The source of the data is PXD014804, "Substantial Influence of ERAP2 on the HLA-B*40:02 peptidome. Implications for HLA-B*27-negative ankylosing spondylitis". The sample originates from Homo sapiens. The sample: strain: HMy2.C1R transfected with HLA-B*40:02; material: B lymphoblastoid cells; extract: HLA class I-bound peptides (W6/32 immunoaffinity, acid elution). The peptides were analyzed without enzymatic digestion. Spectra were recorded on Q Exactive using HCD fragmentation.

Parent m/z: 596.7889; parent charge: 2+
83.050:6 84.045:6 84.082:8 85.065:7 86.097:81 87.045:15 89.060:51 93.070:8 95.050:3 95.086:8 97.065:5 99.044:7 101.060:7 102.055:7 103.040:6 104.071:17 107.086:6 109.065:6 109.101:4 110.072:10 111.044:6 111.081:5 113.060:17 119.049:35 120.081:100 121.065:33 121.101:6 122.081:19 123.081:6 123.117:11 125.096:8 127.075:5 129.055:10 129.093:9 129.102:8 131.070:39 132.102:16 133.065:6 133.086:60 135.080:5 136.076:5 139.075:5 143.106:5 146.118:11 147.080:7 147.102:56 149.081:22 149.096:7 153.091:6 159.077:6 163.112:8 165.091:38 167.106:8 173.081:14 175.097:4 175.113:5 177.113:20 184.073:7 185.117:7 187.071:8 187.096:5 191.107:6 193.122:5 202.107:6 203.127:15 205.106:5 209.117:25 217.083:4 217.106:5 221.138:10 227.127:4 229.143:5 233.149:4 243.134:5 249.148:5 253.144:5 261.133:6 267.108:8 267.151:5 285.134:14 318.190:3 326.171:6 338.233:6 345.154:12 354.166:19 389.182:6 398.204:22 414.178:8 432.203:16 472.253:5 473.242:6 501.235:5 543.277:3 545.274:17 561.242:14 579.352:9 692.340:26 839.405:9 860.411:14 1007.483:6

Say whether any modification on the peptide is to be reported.
Yes, namely cyclisation to pyroglutamate on the N-terminus.

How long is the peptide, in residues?
Residues: 9.

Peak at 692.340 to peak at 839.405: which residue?
Peak-to-peak difference 147.065; matches phenylalanine (F), residue mass 147.068.

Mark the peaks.
132.102 y1
398.204 y3
545.274 y4
692.340 y5
839.405 y6
354.166 b3
501.235 b4
243.134 y2-H2O
84.045 a1
326.171 a3
473.242 a4
414.178 internal FHE
432.203 internal FFH
561.242 internal FFHE
86.097 imm L/I
102.055 imm E
110.072 imm H
120.081 imm F

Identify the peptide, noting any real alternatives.
  (pyro)-QELFFFHEL (99%)

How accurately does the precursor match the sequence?
The theoretical m/z is 596.7873, which gives an error of +2.7 ppm.

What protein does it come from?
Threonine--tRNA ligase, mitochondrial (TARS2, Q9BW92), residues 309 to 317.

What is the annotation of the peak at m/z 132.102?
The ion at m/z 132.102 is y1, corresponding to the last residue (L), charge 1+.